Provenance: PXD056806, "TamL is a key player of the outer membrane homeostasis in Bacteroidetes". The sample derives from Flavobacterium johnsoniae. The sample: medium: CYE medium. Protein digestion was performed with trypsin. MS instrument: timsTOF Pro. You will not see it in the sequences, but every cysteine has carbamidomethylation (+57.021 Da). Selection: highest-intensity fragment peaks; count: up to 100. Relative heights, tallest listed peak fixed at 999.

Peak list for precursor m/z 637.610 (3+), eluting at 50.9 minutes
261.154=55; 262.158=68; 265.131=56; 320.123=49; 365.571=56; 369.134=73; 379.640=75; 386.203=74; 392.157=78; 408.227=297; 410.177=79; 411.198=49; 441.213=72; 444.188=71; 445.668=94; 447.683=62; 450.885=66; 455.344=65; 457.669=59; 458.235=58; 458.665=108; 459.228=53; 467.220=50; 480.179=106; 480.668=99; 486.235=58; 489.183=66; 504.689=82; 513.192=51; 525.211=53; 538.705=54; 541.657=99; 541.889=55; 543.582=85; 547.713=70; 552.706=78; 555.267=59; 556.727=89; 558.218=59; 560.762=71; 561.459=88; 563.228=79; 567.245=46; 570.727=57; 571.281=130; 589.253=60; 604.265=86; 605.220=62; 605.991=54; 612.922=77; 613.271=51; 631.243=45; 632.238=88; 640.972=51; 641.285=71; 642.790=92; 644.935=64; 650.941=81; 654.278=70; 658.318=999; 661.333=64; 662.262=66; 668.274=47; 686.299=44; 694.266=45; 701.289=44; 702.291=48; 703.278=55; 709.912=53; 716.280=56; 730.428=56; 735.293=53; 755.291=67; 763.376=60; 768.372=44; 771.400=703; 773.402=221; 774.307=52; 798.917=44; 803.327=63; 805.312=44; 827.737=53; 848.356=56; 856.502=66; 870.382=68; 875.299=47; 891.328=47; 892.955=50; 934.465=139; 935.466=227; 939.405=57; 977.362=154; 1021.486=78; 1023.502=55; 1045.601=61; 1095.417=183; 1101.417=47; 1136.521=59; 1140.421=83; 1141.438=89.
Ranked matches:
* GDKNACEDSYISYFNK - 0.99
Mods: only the fixed ones | Elemental formula: C82H119N21O30S | Backbone bonds with an ion: 9 of 15 | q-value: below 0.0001 | Source protein: Lipoprotein (SAMN05444388_106112, A0A1M5PZC4) | Position in protein: 346-361
Assignments:
658.318 → y5
771.400 → y6
408.227 → y3
977.362 → b9
934.465 → y7
571.281 → y4
480.179 → b9-H2O^2
480.668 → b9-NH3^2
445.668 → b8^2
1140.421 → b10
1021.486 → y8
379.640 → b7-NH3^2
386.203 → y6^2
641.285 → y5-NH3
489.183 → b9^2
662.262 → b12-NH3^2
1136.521 → y9
458.235 → a5
486.235 → b5
261.154 → y2
459.228 → y7-NH3^2